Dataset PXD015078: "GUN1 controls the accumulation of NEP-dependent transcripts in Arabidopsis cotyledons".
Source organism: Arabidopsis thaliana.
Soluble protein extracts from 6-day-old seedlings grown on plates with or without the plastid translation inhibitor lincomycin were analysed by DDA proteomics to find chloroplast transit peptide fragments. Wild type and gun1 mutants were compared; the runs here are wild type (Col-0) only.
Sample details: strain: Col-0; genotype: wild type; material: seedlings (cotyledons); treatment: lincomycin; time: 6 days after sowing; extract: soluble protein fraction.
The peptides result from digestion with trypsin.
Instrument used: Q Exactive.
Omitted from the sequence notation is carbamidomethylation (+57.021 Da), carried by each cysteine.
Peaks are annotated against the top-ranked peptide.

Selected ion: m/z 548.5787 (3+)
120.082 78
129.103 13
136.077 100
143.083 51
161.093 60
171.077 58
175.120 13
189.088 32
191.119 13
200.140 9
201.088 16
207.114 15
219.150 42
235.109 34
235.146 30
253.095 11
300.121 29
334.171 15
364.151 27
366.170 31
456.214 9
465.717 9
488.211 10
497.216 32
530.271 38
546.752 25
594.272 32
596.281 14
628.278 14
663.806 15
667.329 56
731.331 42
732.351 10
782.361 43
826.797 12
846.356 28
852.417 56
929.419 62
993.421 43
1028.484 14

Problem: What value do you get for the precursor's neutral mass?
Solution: Take the m/z, subtract 1.00728, multiply what remains by 3, and you get 1642.714 Da.

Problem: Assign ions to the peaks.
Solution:
y1 +R	175.120
y5	594.272
y6 +H	731.331
y6^2	366.170
y7 +D	846.356
y8 +F	993.421
y8^2	497.216
y9^2 +V	546.752
y10^2 +Y	628.278
y11^2 +A	663.806
b2 +ST	189.088
y5-CH4SO	530.271
y6-CH4SO	667.329
y6-CH4SO^2	334.171
y7-CH4SO	782.361
y8-H2O^2	488.211
y10-CH4SO^2	596.281
b2-H2O	171.077
b3-H2O	300.121
a2	161.093
internal-EA	201.088
internal-AY-CO	207.114
internal-AY	235.109
internal-DH	253.095
internal-EAY	364.151
F immonium	120.082
Y immonium	136.077

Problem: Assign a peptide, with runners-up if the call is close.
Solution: STEAYVFDHSNM(ox)AR
Estimated confidence: very high, 99%

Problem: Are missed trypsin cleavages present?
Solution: It has none.

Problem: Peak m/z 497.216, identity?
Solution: m/z: 497.216 | Ion: y8^2 | Description: the last 8 residues (FDHSNMAR), charge 2+

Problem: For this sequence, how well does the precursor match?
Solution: The calculated value is m/z 548.5755, and the resulting error is +5.9 ppm.